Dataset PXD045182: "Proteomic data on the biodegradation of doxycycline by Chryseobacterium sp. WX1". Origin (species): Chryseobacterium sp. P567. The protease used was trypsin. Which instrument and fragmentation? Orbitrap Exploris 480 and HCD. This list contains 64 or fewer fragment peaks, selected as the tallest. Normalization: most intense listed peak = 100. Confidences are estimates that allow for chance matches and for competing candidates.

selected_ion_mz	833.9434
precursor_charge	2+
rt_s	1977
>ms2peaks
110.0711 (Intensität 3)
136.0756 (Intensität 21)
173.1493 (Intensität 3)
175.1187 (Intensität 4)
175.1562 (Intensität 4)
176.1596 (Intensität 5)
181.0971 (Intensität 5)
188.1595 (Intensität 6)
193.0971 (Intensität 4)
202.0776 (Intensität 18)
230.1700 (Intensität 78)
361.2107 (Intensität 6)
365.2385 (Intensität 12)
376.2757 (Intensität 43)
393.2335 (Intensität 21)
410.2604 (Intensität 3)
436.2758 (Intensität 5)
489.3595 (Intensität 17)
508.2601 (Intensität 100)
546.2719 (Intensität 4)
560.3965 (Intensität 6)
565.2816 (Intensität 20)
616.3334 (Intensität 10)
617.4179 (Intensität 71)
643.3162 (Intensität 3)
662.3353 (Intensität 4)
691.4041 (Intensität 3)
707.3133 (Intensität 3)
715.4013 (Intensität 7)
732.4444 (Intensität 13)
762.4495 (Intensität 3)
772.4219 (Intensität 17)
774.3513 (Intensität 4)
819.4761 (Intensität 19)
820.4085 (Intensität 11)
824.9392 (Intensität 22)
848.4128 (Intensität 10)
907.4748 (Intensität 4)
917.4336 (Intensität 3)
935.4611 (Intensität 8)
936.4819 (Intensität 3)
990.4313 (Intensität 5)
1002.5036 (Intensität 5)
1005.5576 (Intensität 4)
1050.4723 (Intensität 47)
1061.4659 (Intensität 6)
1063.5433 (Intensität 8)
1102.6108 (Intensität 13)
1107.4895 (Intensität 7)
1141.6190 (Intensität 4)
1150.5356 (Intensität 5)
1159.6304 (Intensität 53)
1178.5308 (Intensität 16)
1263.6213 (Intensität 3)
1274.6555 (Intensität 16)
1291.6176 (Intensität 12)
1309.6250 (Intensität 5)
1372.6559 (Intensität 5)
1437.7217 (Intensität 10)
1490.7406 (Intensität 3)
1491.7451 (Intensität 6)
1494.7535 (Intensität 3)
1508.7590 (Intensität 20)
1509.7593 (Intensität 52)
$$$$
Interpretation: [+229.1629]-YDGPWSDGALK[+229.1629]
Confidence in the match: 99%
Mods: a TMT 6/10/11-plex tag on the N-terminus and a TMT 6/10/11-plex tag on K11 | Chemical formula: C71[13C]8H117N15[15N]2O22 | Explained intensity: 70% | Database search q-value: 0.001 | Protein match: Endonuclease (EG352_16310, A0AAD1DVV5) | Order not shown by the fragments: none
Peak annotations:
m/z 508.2601: b2
m/z 230.1700: whole tag
m/z 617.4179: y4
m/z 1159.6304: y9
m/z 1050.4723: b7
m/z 376.2757: y1
m/z 824.9392: p-H2O²⁺
m/z 393.2335: b1
m/z 136.0756: imm Y
m/z 565.2816: b3
m/z 819.4761: y6
m/z 489.3595: y2
m/z 1274.6555: y10
m/z 1178.5308: b9
m/z 732.4444: y5
m/z 1102.6108: y8
m/z 1291.6176: b10
m/z 365.2385: a1
m/z 848.4128: b5
m/z 1107.4895: b8
m/z 560.3965: y3
m/z 1150.5356: a9
m/z 662.3353: b4
m/z 1141.6190: y9-H2O
m/z 1005.5576: y7
m/z 1263.6213: a10
m/z 917.4336: b6-H2O